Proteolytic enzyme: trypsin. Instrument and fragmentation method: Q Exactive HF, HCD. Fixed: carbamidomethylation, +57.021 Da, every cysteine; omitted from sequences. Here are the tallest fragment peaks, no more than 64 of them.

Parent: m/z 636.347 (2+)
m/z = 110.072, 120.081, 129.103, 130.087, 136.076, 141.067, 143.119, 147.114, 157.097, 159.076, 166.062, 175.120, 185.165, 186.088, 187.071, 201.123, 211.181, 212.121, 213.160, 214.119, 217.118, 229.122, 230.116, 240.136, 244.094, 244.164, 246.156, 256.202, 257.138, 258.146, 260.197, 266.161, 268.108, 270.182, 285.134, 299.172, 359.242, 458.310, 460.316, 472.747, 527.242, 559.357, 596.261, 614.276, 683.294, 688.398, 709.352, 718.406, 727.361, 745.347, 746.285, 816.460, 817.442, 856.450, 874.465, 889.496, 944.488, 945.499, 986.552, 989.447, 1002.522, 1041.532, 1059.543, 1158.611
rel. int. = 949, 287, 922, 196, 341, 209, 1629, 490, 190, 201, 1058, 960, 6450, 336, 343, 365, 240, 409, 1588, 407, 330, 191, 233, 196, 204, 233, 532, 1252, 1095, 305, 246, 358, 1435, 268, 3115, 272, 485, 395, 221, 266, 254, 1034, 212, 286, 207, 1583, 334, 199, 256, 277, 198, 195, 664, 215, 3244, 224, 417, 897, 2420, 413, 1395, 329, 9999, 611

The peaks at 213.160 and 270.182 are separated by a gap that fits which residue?
Gap 57.022: glycine (G), residue mass 57.021.

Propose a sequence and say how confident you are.
LVGGAGEETVIAR
Confidence: probable, 90%

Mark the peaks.
129.103: int. VG-CO, 157.097: int. VG, 159.076: int. GE-CO, 175.120: y1, 185.165: a2, 186.088: int. GGA, 187.071: int. GE, 201.123: int. TV, 213.160: b2, 214.119: int. VGG, 246.156: y2, 270.182: b3, 359.242: y3, 458.310: y4, 559.357: y5, 688.398: y6, 817.442: y7, 856.450: y8-H2O, 874.465: y8, 945.499: y9, 1002.522: y10, 1041.532: y11-H2O, 1059.543: y11, 1158.611: y12

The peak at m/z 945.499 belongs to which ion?
The peak at m/z 945.499 is y9: the last 9 residues (AGEETVIAR), charge 1+.

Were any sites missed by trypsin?
No missed sites.

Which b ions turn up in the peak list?
b2 and b3.

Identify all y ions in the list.
y1, y2, y3, y4, y5, y6, y7, y8, y9, y10, y11 and y12.